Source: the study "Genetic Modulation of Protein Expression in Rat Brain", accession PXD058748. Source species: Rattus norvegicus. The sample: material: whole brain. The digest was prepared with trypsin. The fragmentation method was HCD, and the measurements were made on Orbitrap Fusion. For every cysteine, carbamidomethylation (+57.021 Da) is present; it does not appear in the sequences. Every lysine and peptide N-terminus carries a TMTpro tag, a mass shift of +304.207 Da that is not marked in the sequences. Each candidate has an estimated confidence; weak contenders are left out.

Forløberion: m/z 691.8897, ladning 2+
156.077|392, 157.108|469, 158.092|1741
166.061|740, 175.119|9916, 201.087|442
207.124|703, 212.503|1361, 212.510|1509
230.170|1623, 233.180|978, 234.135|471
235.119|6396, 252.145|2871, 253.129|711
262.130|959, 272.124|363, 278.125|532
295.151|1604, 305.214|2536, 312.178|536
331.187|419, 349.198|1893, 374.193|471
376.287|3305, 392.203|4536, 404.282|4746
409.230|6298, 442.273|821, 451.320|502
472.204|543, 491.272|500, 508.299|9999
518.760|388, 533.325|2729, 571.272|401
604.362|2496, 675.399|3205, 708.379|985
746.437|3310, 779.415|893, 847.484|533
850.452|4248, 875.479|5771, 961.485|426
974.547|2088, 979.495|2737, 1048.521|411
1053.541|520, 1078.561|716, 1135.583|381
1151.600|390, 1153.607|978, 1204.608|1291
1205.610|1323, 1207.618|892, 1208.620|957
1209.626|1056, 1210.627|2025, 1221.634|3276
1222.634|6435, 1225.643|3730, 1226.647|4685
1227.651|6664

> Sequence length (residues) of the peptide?
The peptide has 10 residues.

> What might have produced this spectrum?
VEAAAEVPHR - very high

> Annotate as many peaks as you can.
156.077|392 [unknown], 157.108|469 [y1-H2O], 158.092|1741 [y1-NH3]
166.061|740 [unknown], 175.119|9916 [y1], 201.087|442 [internal-EA]
207.124|703 [internal-PH-CO], 212.503|1361 [unknown], 212.510|1509 [unknown]
230.170|1623 [unknown], 233.180|978 [unknown], 234.135|471 [unknown]
235.119|6396 [internal-PH], 252.145|2871 [unknown], 253.129|711 [unknown]
262.130|959 [unknown], 272.124|363 [internal-EAA], 278.125|532 [unknown]
295.151|1604 [y2-NH3], 305.214|2536 [cleaved tag], 312.178|536 [y2]
331.187|419 [unknown], 349.198|1893 [unknown], 374.193|471 [unknown]
376.287|3305 [a1], 392.203|4536 [y3-NH3], 404.282|4746 [b1]
409.230|6298 [y3], 442.273|821 [unknown], 451.320|502 [unknown]
472.204|543 [unknown], 491.272|500 [y4-NH3], 508.299|9999 [y4]
518.760|388 [unknown], 533.325|2729 [b2], 571.272|401 [unknown]
604.362|2496 [b3], 675.399|3205 [b4], 708.379|985 [y6]
746.437|3310 [b5], 779.415|893 [y7], 847.484|533 [a6]
850.452|4248 [y8], 875.479|5771 [b6], 961.485|426 [y9-H2O]
974.547|2088 [b7], 979.495|2737 [y9], 1048.521|411 [unknown]
1053.541|520 [unknown], 1078.561|716 [unknown], 1135.583|381 [unknown]
1151.600|390 [unknown], 1153.607|978 [unknown], 1204.608|1291 [unknown]
1205.610|1323 [unknown], 1207.618|892 [unknown], 1208.620|957 [unknown]
1209.626|1056 [unknown], 1210.627|2025 [unknown], 1221.634|3276 [unknown]
1222.634|6435 [unknown], 1225.643|3730 [unknown], 1226.647|4685 [unknown]
1227.651|6664 [unknown]

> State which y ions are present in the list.
y1, y2, y3, y4, y6, y7, y8 and y9.

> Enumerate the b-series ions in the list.
b1, b2, b3, b4, b5, b6 and b7.

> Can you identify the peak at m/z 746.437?
m/z 746.437 represents b5, namely the first 5 residues (VEAAA), charge 1+.

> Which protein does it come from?
Centrosomal protein 170 (Cep170, A0A0G2K315), residues 143 to 152 (other genes whose proteins hold it: 1).